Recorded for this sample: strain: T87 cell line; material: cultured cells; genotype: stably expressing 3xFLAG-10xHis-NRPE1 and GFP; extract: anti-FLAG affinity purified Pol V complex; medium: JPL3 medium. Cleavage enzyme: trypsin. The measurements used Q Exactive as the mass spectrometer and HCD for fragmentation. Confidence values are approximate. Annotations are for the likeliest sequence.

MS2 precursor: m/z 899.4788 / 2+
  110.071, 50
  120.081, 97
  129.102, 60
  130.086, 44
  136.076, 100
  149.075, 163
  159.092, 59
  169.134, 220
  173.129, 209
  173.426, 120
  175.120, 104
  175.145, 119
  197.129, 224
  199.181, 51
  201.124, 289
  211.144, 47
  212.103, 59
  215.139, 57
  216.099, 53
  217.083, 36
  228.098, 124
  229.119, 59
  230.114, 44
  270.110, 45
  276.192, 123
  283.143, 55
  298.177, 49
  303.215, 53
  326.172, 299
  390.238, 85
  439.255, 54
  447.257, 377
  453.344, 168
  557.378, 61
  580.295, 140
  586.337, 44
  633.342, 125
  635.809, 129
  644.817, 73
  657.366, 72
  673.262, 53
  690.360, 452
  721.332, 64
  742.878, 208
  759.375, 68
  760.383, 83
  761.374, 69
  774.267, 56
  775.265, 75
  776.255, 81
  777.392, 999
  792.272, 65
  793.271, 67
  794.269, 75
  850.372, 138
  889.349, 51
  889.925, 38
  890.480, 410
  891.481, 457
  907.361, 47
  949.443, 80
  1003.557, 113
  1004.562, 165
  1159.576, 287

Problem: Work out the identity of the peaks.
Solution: y1 (175.120), y2 (303.215), y5 (721.332), y6 (850.372), y7 (949.443), y9 (1159.576), y9++ (580.295), y10++ (644.817), y12++ (742.878), b2 (201.124), y10-H2O++ (635.809), a2 (173.129), p-H2O++ (890.480), internal-PVE (326.172), internal-LPVE (439.255)

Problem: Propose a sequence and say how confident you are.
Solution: SLLPVEPLVEEC[Carbamidomethyl]EKR (prob. 99%)